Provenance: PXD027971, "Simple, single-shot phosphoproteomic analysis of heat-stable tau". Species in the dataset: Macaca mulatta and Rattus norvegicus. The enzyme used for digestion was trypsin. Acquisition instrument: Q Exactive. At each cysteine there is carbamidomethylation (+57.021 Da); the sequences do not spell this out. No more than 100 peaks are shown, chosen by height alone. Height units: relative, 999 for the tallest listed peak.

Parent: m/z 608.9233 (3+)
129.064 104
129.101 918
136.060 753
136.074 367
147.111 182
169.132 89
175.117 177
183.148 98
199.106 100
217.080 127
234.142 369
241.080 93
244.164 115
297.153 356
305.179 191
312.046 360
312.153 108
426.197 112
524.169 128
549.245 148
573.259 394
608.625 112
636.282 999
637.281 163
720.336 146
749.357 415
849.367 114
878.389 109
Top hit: NS(+79.97)IEFFEEISDEASK, probability 99%
Elemental formula: C76H114N17O33P; Calculated mass: 1823.7503 Da; Error: -1.2 ppm; Backbone bonds with an ion: 7 of 14; Measured neutral mass: 1823.748 Da
Peaks accounted for:
- 129.101: y1-H2O
- 147.111: y1
- 234.142: y2
- 297.153: b3-H3PO4
- 305.179: y3
- 426.197: b4-H3PO4
- 524.169: b4
- 549.245: y5
- 573.259: b5-H3PO4
- 636.282: y6
- 637.281: y6 isotope
- 749.357: y7
- 849.367: b7-H3PO4